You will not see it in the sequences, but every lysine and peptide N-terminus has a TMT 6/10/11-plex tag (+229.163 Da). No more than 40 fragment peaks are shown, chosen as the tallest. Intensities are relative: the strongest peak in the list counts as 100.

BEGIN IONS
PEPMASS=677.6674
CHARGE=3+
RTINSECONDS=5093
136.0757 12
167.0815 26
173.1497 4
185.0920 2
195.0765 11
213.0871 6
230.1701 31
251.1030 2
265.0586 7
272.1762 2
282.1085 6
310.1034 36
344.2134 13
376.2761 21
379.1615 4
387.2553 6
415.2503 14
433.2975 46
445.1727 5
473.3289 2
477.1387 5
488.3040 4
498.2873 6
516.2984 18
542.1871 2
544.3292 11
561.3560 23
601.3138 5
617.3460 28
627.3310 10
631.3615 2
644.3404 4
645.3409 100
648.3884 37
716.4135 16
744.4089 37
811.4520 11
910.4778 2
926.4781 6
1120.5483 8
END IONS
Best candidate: NATEVPS[Phospho]PDYSQGK - 99%
Monoisotopic mass: 2029.9763 Da | Precursor mass error: +2.0 ppm | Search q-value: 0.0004 | Neutral mass: 2029.980 Da | Stretches of unproven order: P6-P8
Ion assignments:
mz,ion
136.0757,imm. Y
185.0920,internal PD-CO
213.0871,internal PD
230.1701,cleaved tag
251.1030,internal YS
265.0586,internal PS[Phospho]
344.2134,b1
376.2761,y1
379.1615,internal YSQ
387.2553,a2
415.2503,b2
433.2975,y2
477.1387,internal PS[Phospho]PD
488.3040,a3
498.2873,b3-H2O
516.2984,b3
544.3292,y3-NH3
561.3560,y3
617.3460,a4
627.3310,b4-H2O
631.3615,y4-NH3
645.3409,b4
648.3884,y4
716.4135,a5
744.4089,b5
811.4520,y5
910.4778,b7-H3PO4
926.4781,y6

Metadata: Origin (species): Arabidopsis thaliana. The sample: material: leaf thylakoid membrane; extract: phosphopeptides (Fe3+-NTA IMAC enrichment); fraction: 03. Enzyme: trypsin. Spectra from Q Exactive.